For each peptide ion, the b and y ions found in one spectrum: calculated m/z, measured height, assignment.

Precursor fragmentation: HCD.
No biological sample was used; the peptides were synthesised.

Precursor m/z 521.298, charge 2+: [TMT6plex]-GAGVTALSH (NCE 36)
156.077	100	y1
243.109	60	y2
287.192	2	b1
356.193	6	y3
358.229	5	b2
415.250	8	b3
427.230	3	y4
514.319	22	b4
615.366	38	b5
686.403	80	b6
799.488	43	b7
886.520	30	b8

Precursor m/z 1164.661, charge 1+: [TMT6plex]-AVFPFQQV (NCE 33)
246.145	3	y2
301.207	36	b1
374.203	4	y3
400.276	79	b2
521.272	1	y4
547.344	100	b3
618.325	20	y5
644.397	6	b4
765.393	11	y6
791.465	16	b5
919.524	18	b6
1047.583	9	b7

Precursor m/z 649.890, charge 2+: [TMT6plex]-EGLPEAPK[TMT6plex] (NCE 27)
359.213	18	b1
376.276	3	y1
416.234	11	b2
473.328	34	y2
529.318	100	b3
544.366	24	y3
673.408	3	y4
755.414	15	b5
770.461	83	y5
826.451	23	b6
883.545	5	y6
940.567	9	y7

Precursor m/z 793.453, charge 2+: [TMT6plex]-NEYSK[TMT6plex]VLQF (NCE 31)
294.145	2	y2
344.213	9	b1
473.256	18	b2
540.808	24	b5 2+
590.342	50	b6 2+
636.319	9	b3
646.884	78	b7 2+
710.914	100	b8 2+
723.351	6	b4
863.555	6	y5
950.587	12	y6
1080.609	6	b5
1113.651	15	y7
1179.677	7	b6
1242.693	9	y8
1292.761	8	b7

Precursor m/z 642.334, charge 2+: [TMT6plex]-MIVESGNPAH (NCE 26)
156.077	100	y1
227.114	2	y2
324.167	36	y3
438.210	2	y4
495.231	6	y5
789.438	8	b5
846.459	6	b6
960.502	45	b7
1057.555	2	b8
1128.592	42	b9

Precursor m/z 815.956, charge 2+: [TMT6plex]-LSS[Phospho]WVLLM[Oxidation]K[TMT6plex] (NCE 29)
343.254	100	b1
376.276	63	y1
430.286	52	b2
523.311	55	y2
597.285	9	b3
636.395	58	y3
749.479	88	y4
848.548	30	y5
882.432	63	b5
995.516	45	b6
1034.627	74	y6
1108.600	26	b7
1201.625	12	y7
1288.657	12	y8

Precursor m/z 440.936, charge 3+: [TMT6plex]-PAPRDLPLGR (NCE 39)
175.119	60	y1
221.642	19	y4 2+
232.140	14	y2
326.211	17	b4 2+
345.224	22	y3
383.724	91	b5 2+
398.260	76	b2
440.266	62	b6 2+
442.277	100	y4
462.275	16	y8 2+
488.793	26	b7 2+
497.793	10	y9 2+
545.335	16	b8 2+
555.361	60	y5
670.388	21	y6
766.441	3	b5

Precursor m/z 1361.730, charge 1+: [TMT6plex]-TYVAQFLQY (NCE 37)
310.140	1	y2
331.218	47	b1
494.281	100	b2
593.350	91	b3
664.387	78	b4
792.445	95	b5
939.514	34	b6
1052.598	9	b7
1180.656	2	b8

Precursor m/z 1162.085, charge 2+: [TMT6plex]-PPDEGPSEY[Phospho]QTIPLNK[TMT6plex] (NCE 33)
376.276	17	y1
490.319	12	y2
539.303	37	b3
668.345	18	b4
700.456	100	y4
725.367	9	b5
813.540	5	y5
909.452	3	b7
914.587	4	y6
1038.494	7	b8
1042.646	3	y7
1409.582	3	b10
1510.630	3	b11
1623.714	16	b12
1655.824	4	y12
1784.867	2	y13
1947.894	3	b15